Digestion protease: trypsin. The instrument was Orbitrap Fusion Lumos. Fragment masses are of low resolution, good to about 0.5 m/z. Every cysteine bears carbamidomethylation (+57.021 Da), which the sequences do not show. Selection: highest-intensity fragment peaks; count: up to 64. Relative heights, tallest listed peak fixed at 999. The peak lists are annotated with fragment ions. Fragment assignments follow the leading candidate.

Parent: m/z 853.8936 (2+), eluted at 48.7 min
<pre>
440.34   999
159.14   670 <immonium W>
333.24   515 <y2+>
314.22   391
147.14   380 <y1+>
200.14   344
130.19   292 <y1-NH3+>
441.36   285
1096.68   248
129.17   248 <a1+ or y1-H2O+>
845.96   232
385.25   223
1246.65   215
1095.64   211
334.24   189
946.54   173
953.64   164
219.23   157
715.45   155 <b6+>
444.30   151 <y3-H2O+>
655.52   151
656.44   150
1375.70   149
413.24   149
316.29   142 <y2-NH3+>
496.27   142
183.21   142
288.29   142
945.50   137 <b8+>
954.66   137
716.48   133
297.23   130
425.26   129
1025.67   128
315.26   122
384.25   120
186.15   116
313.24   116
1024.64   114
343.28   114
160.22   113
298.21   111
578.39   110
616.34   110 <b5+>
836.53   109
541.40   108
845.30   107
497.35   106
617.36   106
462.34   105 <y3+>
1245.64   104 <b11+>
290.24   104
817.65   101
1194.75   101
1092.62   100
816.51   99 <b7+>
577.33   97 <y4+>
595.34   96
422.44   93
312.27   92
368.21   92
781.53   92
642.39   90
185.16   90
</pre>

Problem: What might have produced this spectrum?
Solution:
  RLGCEVTEGQDEWK: 0.99

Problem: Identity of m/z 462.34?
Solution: Ion y3+ is the peak at m/z 462.34: the last 3 residues (EWK), charge 1+.

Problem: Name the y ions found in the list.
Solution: y1, y2, y3 and y4.

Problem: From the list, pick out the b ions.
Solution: b5, b6, b7, b8 and b11.